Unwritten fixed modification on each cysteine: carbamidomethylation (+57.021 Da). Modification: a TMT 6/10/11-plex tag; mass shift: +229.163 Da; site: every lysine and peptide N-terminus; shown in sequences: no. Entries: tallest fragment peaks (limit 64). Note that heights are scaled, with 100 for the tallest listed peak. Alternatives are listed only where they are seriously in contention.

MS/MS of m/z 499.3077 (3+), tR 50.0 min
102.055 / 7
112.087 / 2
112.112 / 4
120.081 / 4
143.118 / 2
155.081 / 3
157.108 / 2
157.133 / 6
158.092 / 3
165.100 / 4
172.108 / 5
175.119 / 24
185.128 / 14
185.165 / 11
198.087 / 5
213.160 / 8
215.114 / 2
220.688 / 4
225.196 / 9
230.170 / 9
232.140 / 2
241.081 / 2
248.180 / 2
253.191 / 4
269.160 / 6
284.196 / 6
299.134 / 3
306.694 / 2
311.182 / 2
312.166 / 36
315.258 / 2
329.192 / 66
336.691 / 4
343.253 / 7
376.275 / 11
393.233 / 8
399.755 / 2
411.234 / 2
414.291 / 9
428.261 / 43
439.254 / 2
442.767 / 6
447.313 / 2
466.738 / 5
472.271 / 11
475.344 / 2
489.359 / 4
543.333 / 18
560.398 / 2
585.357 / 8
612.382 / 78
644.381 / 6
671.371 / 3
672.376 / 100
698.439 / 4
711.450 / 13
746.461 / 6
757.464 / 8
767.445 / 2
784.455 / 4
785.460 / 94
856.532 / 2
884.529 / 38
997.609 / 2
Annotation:
ion	m/z
imm. E	102.06
imm. R-17	112.09
internal PG	155.08
y1-18	157.11
internal LA-28	157.13
y1-17	158.09
y3(2+)	165.10
y1	175.12
internal LA	185.13
internal LV-28	185.17
internal LV	213.16
y2-17	215.11
intact tag	230.17
y2	232.14
internal VLA	284.20
y6(2+)	306.69
y3-18	311.18
y3-17	312.17
a1	315.26
y3	329.19
b1	343.25
y4-17	411.23
b2	414.29
y4	428.26
b3	543.33
y6	612.38
a4	644.38
b4	672.38
y7	711.45
a5	757.46
b5-18	767.45
b5	785.46
a6	856.53
b6	884.53
b7	997.61
Call: LAEELVLAVPGR
Conf.: secure, 99%
PTMs: only the fixed ones | Formula: C65[13C]4H119N16[15N]O19 | Calculated mass: 1494.8973 Da | Explained intensity: 83% | Backbone bonds with an ion: 11 of 11 | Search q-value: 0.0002 | Order not shown by the fragments: none

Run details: Source organism: Oceanidesulfovibrio marinus. Conditions of this sample: run type: fraction series; strain: CS1; material: cells. Digestion of the proteins employed trypsin. Mass spectrometer: Q Exactive Plus. Fragmentation method: HCD.